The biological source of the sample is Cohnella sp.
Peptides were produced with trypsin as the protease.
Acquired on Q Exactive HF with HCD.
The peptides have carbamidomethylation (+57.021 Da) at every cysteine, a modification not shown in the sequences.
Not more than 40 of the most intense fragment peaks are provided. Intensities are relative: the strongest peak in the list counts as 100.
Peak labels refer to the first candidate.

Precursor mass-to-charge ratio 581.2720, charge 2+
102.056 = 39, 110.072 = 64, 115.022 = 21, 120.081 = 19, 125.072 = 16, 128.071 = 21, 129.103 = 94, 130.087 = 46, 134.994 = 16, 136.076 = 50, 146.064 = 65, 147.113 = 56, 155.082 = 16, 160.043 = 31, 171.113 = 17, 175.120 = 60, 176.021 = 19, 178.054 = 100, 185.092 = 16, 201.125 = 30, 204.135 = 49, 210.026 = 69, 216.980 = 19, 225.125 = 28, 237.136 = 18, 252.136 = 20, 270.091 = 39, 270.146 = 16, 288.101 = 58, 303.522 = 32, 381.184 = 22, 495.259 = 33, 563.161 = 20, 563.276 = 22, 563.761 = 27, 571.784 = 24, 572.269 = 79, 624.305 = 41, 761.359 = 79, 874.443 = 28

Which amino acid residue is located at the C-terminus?
Lysine (K).

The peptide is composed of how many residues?
Its length is 9 residues.

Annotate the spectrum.
147.113 is y1; 204.135 is y2; 495.259 is y4; 624.305 is y5; 761.359 is y6; 381.184 is y6++; 874.443 is y7; 288.101 is b2; 129.103 is y1-H2O; 130.087 is y1-NH3; 270.091 is b2-H2O; 146.064 is a1; 572.269 is p-H2O++; 102.056 is imm E; 110.072 is imm H; 136.076 is imm Y

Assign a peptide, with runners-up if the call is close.
[+42.0106]-MNIHEYQGK
Estimated confidence: high

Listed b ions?
b2.